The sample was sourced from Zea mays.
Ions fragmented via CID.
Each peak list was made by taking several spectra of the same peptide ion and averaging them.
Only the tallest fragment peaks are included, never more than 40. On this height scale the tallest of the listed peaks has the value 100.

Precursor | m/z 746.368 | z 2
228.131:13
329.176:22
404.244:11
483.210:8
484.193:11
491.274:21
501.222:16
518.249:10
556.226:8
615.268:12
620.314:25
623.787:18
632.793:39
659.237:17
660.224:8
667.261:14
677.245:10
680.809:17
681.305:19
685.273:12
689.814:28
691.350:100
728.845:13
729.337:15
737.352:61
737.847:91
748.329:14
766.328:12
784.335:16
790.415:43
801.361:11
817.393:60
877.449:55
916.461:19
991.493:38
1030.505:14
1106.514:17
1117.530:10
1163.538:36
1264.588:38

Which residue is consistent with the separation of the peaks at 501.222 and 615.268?
That is a gap of 114.046, so it matches asparagine (N) (residue mass 114.043).

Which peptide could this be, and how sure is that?
LNTGDNSVAESTGVK
Confidence: near certain

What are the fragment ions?
- y4, 404.24
- y5, 491.27
- y6, 620.31
- y7, 691.35
- y8, 790.42
- y9, 877.45
- y10, 991.49
- y11, 1106.51
- y12, 1163.54
- y13, 1264.59
- y13²⁺, 632.79
- y14²⁺, 689.81
- b2, 228.13
- b3, 329.18
- b5, 501.22
- b6, 615.27
- b8, 801.36
- y13-H2O²⁺, 623.79
- y14-H2O²⁺, 680.81
- y14-NH3²⁺, 681.31
- b5-H2O, 483.21
- b5-NH3, 484.19
- b7-NH3, 685.27
- b8-NH3, 784.34
- precursor-H2O²⁺, 737.35
- precursor-NH3²⁺, 737.85